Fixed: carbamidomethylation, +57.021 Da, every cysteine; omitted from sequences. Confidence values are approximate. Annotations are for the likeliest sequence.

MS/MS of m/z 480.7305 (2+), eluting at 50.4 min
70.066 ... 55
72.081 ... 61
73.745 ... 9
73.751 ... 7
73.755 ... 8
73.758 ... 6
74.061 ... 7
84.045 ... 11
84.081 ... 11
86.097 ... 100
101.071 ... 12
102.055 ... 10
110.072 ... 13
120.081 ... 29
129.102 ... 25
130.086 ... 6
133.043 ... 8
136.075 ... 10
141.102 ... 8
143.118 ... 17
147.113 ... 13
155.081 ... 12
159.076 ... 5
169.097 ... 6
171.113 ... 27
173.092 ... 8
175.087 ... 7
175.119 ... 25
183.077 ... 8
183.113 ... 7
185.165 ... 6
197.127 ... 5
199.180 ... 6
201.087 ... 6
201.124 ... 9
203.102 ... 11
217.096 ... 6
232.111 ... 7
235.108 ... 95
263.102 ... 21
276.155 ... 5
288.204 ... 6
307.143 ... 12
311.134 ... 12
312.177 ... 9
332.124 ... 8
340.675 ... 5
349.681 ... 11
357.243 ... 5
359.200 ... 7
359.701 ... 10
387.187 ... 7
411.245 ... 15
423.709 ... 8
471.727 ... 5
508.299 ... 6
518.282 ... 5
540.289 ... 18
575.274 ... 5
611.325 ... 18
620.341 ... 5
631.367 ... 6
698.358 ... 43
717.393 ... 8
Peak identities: 72.081 -> immonium V, 84.045 -> immonium E-H2O, 102.055 -> immonium E, 110.072 -> immonium H, 120.081 -> immonium F, 175.119 -> y1, 235.108 -> a2, 263.102 -> b2, 312.177 -> y2, 332.124 -> b3-H2O, 340.675 -> y6-H2O++, 349.681 -> y6++, 387.187 -> internal SAEV, 411.245 -> y3, 471.727 -> precursor-H2O++, 540.289 -> y4, 611.325 -> y5, 698.358 -> y6
Sequence: DFSAEVHR (confident)
PTMs: none
Molecular formula: C41H61N13O14
Calculated monoisotopic mass: 959.4461 Da
Explained intensity: 43%
Neutral mass: 959.446 Da
Order not fixed by the main ion series: D1-F2

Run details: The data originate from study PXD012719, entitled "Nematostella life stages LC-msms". Material from Nematostella vectensis was analysed. The proteins underwent trypsin digestion. Fragment spectra were generated by HCD and measured on Q Exactive.